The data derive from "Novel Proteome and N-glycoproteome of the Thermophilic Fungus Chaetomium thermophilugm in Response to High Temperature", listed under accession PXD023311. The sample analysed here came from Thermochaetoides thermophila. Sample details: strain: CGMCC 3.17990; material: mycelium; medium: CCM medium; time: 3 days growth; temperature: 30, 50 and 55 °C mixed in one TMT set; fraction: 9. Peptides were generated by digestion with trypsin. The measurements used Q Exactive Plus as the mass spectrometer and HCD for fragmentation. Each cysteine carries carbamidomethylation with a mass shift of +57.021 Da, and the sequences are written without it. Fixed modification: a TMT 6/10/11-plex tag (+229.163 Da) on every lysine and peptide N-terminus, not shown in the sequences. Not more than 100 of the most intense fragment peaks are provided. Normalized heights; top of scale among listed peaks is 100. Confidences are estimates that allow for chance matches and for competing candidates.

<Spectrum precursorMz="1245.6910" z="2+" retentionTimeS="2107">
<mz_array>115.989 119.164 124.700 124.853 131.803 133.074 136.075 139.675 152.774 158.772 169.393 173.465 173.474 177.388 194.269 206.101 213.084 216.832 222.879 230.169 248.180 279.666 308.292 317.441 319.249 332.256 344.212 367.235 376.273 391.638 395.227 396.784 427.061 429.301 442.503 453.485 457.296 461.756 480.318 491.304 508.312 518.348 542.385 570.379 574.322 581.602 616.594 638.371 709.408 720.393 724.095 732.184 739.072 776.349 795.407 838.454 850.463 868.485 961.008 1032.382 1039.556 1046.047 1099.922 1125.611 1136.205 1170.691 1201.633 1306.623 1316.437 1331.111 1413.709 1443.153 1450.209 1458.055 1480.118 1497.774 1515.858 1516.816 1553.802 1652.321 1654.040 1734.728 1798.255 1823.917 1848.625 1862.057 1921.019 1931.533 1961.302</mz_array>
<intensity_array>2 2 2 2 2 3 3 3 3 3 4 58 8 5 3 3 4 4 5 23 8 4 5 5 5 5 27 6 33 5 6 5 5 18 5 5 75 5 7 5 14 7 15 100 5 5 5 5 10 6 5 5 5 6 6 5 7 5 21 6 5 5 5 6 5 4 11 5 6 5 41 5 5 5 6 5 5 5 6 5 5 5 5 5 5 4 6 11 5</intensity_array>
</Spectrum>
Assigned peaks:
136.075 imm Y
230.169 cleaved tag
344.212 b1
376.273 y1
395.227 internal-LPPS
429.301 a2
457.296 b2
491.304 y2
508.312 internal-PPSLI
542.385 a3
570.379 b3
638.371 y3
709.408 y4
838.454 y5
961.008 y15++
1201.633 y8
1413.709 y10
1921.019 y15
Sequence: NLLPPSLIPDSYIEAFDK
Confidence: 99%
Close rivals: none
Modifications: only the fixed ones; Error: -6.0 ppm; Matched intensity: 51%; Cleavages seen: 10 of 17; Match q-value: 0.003; Observed mass: 2489.367 Da